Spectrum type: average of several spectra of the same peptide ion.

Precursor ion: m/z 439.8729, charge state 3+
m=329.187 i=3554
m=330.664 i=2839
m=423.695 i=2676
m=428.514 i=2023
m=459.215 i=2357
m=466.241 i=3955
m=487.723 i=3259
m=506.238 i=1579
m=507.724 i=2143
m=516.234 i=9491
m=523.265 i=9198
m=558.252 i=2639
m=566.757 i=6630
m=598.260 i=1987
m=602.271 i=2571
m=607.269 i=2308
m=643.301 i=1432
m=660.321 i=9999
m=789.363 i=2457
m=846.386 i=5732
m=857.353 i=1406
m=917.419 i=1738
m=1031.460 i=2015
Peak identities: 329.19 [y3]; 466.24 [y4]; 523.27 [y5]; 660.32 [y6]; 330.66 [y6++]; 789.36 [y7]; 846.39 [y8]; 423.70 [y8++]; 917.42 [y9]; 459.22 [y9++]; 487.72 [y10++]; 1031.46 [y11]; 516.23 [y11++]; 566.76 [y12++]; 602.27 [y13++]; 506.24 [y5-NH3]; 643.30 [y6-NH3]; 507.72 [y11-NH3++]
Suggested sequence: NATGGAGEHGHGPR
Confidence: 0.99
Formula: C52H80N22O19
Calculated monoisotopic mass: 1316.5970 Da
Cleavages seen: 11 of 13
Order not shown by the fragments: G12-R14

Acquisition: Sample origin: Zea mays. The experiment used CID for fragmentation.